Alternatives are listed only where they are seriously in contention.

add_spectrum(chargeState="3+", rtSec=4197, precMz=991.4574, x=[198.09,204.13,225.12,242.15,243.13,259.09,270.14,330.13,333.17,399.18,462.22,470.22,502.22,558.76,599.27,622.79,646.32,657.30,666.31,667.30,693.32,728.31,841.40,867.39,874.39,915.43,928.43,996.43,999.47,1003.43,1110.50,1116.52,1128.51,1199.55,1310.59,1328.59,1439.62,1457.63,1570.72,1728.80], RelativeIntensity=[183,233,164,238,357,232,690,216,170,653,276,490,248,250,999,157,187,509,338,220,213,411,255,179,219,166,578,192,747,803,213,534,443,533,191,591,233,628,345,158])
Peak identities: 204.13 (y_2), 333.17 (y_3), 462.22 (y_4), 599.27 (y_5), 728.31 (y_6), 841.40 (y_7), 928.43 (y_8), 999.47 (y_9), 1128.51 (y_10), 1199.55 (y_11), 1328.59 (y_12), 1457.63 (y_13), 1570.72 (y_14), 1728.80 (y_16), 874.39 (b_7), 1003.43 (b_8), 502.22 (b_8^2), 1116.52 (b_9), 558.76 (b_9^2), 622.79 (b_10^2), 666.31 (b_11^2), 1110.50 (y_10-H2O), 1439.62 (y_13-H2O), 657.30 (b_11-H2O^2), 225.12 (int. LE-H2O), 242.15 (int. LQ), 243.13 (int. LE), 259.09 (int. EE), 330.13 (int. EAE)
Best candidate: [Carbamyl]-Q[Deamidated]LEAEKMELQSALEEAEASLEHEEGK
Confidence in the match: very strong, 99%
Modifications: carbamylation on the N-terminus and deamidation on Q1
Formula: C123H198N32O51S
Intensity explained: 77%
Bond coverage: 18 of 25
Observed mass: 2971.350 Da
Order not fixed by the main ion series: Q1-M7, G25-K26

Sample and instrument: Organism: Homo sapiens. Experimental condition: clinical group: histologically normal; time: fetal; material: heart; extract: basic reversed-phase peptide fractionation; method: basic reversed-phase fractionation, LTQ Orbitrap Elite; fraction: 12. Protease for the digest: trypsin. Precursor fragmentation: HCD.